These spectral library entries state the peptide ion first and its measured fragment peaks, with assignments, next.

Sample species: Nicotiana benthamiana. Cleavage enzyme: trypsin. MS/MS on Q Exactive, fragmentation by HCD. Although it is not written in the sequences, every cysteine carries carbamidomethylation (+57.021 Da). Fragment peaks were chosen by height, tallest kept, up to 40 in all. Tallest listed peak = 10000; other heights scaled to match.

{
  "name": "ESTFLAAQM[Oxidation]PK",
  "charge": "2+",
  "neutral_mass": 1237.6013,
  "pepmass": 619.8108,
  "x": [167.092, 173.128, 175.119, 181.060, 186.087, 189.086, 195.088, 201.124, 221.128, 240.135, 244.165, 260.197, 262.085, 284.159, 300.116, 447.187, 519.257, 526.299, 548.244, 560.271, 590.293, 597.337, 601.316, 602.276, 661.334, 677.291, 684.379, 710.419, 774.418, 805.388, 818.432, 825.357, 839.384, 863.370, 889.478, 919.416, 921.478, 976.458, 983.426, 1052.545],
  "ab": [2141, 6087, 6609, 1887, 5162, 2125, 6041, 2923, 2372, 2903, 2655, 2291, 3423, 2907, 2719, 1904, 2314, 1968, 2138, 2500, 4049, 4313, 2103, 3397, 10000, 2048, 2677, 2088, 4632, 2255, 3829, 2138, 2084, 2478, 2706, 2306, 2097, 1897, 2020, 3064],
  "ion": ["", "", "", "", "", "a2", "", "", "", "", "y2", "", "", "", "b3-18", "b4-18", "y4", "y5-64", "", "b5-18", "y5", "y6-64", "", "", "y6", "", "", "y7-64", "y7", "", "", "", "", "", "", "", "y8", "", "", ""]
}
Confidence: 99%

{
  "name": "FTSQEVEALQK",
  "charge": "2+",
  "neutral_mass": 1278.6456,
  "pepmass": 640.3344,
  "x": [173.128, 175.119, 176.107, 183.113, 200.139, 201.123, 216.097, 221.128, 228.134, 229.117, 231.114, 244.166, 249.123, 258.145, 272.123, 279.133, 360.132, 444.216, 447.186, 459.293, 588.336, 593.292, 622.316, 665.323, 666.327, 687.405, 692.356, 777.391, 779.410, 816.445, 848.430, 908.459, 924.369, 925.358, 953.431, 980.448, 1019.512, 1031.534, 1051.488, 1132.578],
  "ab": [2720, 4823, 5298, 1991, 10000, 6010, 2649, 6966, 3722, 2231, 2266, 2703, 3461, 1982, 4366, 1697, 1890, 1641, 1839, 2614, 3432, 8534, 2516, 1673, 2156, 4495, 2017, 2214, 1748, 5714, 2266, 3174, 6294, 2180, 1702, 1882, 1771, 7127, 5443, 2340],
  "ion": ["", "", "", "", "", "", "", "a2", "", "", "b2-18", "", "b2", "y2-17", "", "", "", "", "b4-17", "y4", "y5", "", "", "", "", "y6", "", "", "", "y7", "", "", "", "", "", "", "", "y9", "", "y10"]
}
Confidence: 90%

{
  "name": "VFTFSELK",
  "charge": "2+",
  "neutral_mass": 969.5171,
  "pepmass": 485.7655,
  "x": [159.091, 173.128, 175.119, 185.164, 197.128, 201.123, 215.139, 217.081, 219.149, 221.128, 231.112, 242.186, 247.143, 249.123, 260.196, 318.144, 330.165, 336.158, 346.138, 364.151, 371.228, 389.240, 427.227, 447.186, 465.197, 476.271, 550.286, 560.264, 578.282, 594.255, 623.338, 644.404, 680.355, 706.376, 707.344, 724.386, 734.370, 757.492, 853.443, 871.454],
  "ab": [499, 417, 795, 390, 768, 638, 770, 671, 7686, 1230, 375, 364, 2118, 1616, 2671, 415, 449, 433, 452, 506, 648, 551, 645, 1259, 1063, 2445, 387, 415, 385, 366, 2327, 454, 359, 506, 441, 10000, 1284, 457, 1791, 3533],
  "ion": ["", "", "", "", "", "", "", "int. SE", "a2", "int. FT-28", "int. FT-18", "y2-18", "b2", "int. FT", "y2", "", "int. SEL", "", "int. FSE-18", "int. FSE", "y3-18", "y3", "y7-18^2+", "", "int. TFSE", "y4", "", "", "", "", "y5", "", "", "y6-18", "", "y6", "", "", "y7-18", "y7"]
}
Confidence: 99%

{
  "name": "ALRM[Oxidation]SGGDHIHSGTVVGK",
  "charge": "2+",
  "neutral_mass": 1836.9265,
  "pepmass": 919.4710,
  "x": [204.135, 303.202, 402.269, 536.271, 560.340, 623.348, 647.370, 677.833, 687.346, 696.819, 709.836, 710.327, 718.840, 727.373, 736.375, 740.367, 754.372, 759.366, 768.374, 784.429, 785.908, 804.369, 808.897, 814.942, 817.901, 818.406, 823.427, 846.419, 846.907, 855.928, 878.463, 887.470, 897.506, 901.472, 910.459, 990.514, 1034.579, 1054.511, 1127.586, 1191.559],
  "ab": [338, 753, 427, 362, 623, 664, 1420, 372, 324, 349, 455, 467, 904, 331, 719, 1113, 440, 786, 808, 1161, 1247, 1264, 500, 333, 1172, 1327, 556, 367, 619, 888, 1238, 10000, 382, 425, 1713, 605, 1156, 1107, 410, 460],
  "ion": ["y2", "y3", "y4", "", "y6", "", "y7", "", "", "", "b14-18^2+", "b14-17^2+", "b14^2+", "", "", "b8-64", "", "b15-18^2+", "b15^2+", "y8", "", "b8", "b16-18^2+", "", "b16^2+", "y16-18^2+", "", "b17^2+", "", "", "", "prec-64^2+", "y9", "", "prec-18^2+", "b10-64", "y10", "b10", "", "b11"]
}
Confidence: 99%

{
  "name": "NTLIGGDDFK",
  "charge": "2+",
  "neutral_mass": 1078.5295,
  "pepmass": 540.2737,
  "x": [159.113, 171.077, 171.113, 173.128, 175.119, 187.108, 187.144, 188.103, 198.087, 199.180, 201.123, 205.064, 215.139, 216.098, 226.118, 249.160, 277.154, 283.175, 294.180, 311.171, 329.182, 345.104, 404.647, 409.209, 497.283, 537.223, 581.253, 615.356, 616.341, 629.364, 630.336, 638.277, 651.350, 659.385, 751.362, 806.452, 864.445, 879.470, 921.359, 966.466],
  "ab": [2178, 1943, 855, 1548, 2301, 1031, 1744, 3596, 2251, 1418, 1390, 1063, 1323, 5093, 894, 2681, 2798, 1185, 3682, 2830, 2234, 1393, 1240, 1059, 2024, 948, 1144, 830, 1095, 1238, 914, 10000, 1534, 961, 8999, 1892, 4863, 1047, 1137, 1103],
  "ion": ["", "", "int. IG", "", "", "", "int. TL-28", "a2", "b2-18", "", "", "", "int. TL", "b2", "", "", "y2-17", "", "y2", "b3-18", "b3", "int. GGDD", "", "y3", "", "", "y5", "", "", "", "", "y6", "", "", "y7", "", "y8", "", "", ""]
}
Confidence: 99%